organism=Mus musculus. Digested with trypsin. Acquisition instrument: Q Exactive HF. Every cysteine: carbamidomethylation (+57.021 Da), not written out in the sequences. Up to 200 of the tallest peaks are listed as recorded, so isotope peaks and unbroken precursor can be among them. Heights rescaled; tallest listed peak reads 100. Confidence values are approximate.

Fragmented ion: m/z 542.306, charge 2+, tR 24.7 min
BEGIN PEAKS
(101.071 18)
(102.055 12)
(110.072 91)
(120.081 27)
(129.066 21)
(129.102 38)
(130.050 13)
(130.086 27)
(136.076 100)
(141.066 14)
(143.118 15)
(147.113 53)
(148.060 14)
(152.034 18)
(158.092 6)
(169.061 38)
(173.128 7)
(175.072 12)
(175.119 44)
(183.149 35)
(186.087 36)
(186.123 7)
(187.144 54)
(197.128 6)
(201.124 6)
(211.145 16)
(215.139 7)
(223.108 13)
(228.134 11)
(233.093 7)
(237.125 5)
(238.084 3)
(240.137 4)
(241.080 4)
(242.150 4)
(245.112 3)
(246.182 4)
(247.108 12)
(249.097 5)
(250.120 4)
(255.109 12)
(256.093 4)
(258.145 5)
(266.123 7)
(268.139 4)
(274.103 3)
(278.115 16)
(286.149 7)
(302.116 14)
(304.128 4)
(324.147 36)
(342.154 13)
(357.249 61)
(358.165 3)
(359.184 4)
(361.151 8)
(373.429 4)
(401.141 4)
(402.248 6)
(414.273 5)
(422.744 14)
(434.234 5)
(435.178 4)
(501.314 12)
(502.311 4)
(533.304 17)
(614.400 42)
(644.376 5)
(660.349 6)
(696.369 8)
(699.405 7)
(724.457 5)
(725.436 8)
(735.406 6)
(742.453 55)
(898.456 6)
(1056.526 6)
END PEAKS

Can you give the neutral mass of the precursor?
That works out to 1082.597 Da: (m/z − 1.00728) × 2.

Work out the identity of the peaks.
y1 = 175.119, y3 = 402.248, y4 = 501.314, y5 = 614.400, y6 = 742.453, b3 = 342.154, y1-NH3 = 158.092, y2-NH3 = 286.149, y6-NH3 = 725.436, b3-H2O = 324.147, p-H2O 2+ = 533.304, imm(Q) = 101.071, imm(H) = 110.072, imm(F) = 120.081

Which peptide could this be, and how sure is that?
  GFHQLVVQR	99%

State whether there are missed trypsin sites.
Missed sites: 0.